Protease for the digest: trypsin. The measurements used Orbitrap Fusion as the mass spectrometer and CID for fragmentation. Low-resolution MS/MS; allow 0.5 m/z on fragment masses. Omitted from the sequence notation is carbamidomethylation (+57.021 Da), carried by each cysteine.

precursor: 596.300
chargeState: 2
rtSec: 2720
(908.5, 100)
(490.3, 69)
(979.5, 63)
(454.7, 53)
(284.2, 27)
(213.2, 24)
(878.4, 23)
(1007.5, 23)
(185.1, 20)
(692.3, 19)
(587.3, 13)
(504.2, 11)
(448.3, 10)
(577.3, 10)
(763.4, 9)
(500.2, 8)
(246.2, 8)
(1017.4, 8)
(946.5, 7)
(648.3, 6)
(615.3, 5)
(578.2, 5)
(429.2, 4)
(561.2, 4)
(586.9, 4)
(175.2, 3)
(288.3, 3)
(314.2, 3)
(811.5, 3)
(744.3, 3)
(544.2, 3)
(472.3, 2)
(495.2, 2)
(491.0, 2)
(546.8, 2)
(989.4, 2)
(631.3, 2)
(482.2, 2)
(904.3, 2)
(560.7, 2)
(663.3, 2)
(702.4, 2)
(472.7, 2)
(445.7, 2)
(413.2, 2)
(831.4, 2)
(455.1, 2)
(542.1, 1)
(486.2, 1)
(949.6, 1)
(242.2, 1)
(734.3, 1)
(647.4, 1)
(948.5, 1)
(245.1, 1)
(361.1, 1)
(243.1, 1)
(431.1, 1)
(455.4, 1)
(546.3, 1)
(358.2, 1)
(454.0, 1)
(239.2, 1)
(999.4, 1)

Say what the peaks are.
y1+ = 175.2, y2+ = 246.2, y4+ = 490.3, y5+ = 561.2, y6+ = 648.3, y7+ = 811.5, y8+ = 908.5, y8++ = 454.7, y9+ = 979.5, y10++ = 546.8, b2+ = 213.2, b3+ = 284.2, b9+ = 946.5, b10+ = 1017.4, y4-H2O+ = 472.3, a2+ = 185.1, precursor-H2O++ = 587.3

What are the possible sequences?
VIAPYSAEDAR
Reliability: 99%

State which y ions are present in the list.
y1, y2, y4, y5, y6, y7, y8, y9 and y10.

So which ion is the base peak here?
The ion y8+ accounts for m/z 908.5: the last 8 residues (PYSAEDAR), charge 1+.